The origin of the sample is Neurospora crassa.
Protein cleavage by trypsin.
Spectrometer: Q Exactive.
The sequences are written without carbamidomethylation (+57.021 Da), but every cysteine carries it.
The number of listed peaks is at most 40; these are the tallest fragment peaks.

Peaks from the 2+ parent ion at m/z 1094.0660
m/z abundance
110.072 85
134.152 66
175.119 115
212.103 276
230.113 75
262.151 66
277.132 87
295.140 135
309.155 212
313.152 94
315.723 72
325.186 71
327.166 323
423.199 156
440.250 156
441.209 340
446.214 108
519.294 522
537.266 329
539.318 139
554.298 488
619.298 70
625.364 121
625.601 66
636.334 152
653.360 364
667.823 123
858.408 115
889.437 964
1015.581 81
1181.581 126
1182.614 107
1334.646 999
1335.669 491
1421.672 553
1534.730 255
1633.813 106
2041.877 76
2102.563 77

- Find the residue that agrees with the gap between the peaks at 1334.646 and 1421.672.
  The difference is 87.026, which corresponds to serine (S), residue mass 87.032.

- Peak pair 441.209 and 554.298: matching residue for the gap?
  Between the peaks lies a gap of 113.089, matching leucine or isoleucine (L/I), for which the residue mass is 113.084.

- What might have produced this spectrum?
  NPTQLVISPGPGHPGTDSGISR
Chance of being right: 0.99

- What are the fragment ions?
  imm H 110.072
y1 175.119
b2 212.103
internal TQ 230.113
y2 262.151
b3-H2O 295.140
internal PGPG 309.155
b3 313.152
internal PTQ 327.166
b4-H2O 423.199
internal PTQL 440.250
b4 441.209
internal PGPGH 446.214
y5 519.294
b5-NH3 537.266
internal PTQLV 539.318
b5 554.298
y13²⁺ 619.298
a6 625.364
b6-NH3 636.334
b6 653.360
y14²⁺ 667.823
y9 889.437
y14 1334.646
y15 1421.672
y17 1633.813